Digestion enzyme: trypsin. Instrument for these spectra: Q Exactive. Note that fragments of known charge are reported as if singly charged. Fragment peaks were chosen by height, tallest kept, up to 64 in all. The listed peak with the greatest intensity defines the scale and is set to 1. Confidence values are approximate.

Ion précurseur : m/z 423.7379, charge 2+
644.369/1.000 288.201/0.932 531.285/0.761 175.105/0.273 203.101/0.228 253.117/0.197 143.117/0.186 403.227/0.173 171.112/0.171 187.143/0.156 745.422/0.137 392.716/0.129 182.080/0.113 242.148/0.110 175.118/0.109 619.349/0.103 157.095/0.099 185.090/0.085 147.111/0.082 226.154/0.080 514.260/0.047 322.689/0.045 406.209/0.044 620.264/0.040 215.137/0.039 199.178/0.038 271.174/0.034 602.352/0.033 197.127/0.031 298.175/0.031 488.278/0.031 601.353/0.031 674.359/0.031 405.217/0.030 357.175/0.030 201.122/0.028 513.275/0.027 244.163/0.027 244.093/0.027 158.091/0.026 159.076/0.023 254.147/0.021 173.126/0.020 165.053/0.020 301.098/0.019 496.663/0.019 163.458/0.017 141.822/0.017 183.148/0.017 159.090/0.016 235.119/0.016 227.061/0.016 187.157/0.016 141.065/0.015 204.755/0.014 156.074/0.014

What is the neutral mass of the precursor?
845.461 Da, found by subtracting 1.00728 from the m/z and multiplying the difference by 2.

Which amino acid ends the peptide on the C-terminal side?
It is arginine (R).

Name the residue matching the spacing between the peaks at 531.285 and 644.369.
For a gap of 113.084, the match is leucine or isoleucine (L/I), with residue mass 113.084.

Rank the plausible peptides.
* TTIQDLR, probability 0.99

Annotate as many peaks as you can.
158.09 is y1-NH3 | 175.11 is a2 | 175.12 is y1 | 185.09 is b2-H2O | 187.14 is int. TI-CO | 197.13 is int. TI-H2O | 203.10 is b2 | 215.14 is int. TI | 242.15 is int. IQ | 244.09 is int. QD | 271.17 is y2-NH3 | 288.20 is y2 | 298.18 is b3-H2O | 322.69 is y5++ | 357.18 is int. IQD | 403.23 is y3 | 513.28 is y4-H2O | 514.26 is y4-NH3 | 531.29 is y4 | 644.37 is y5 | 745.42 is y6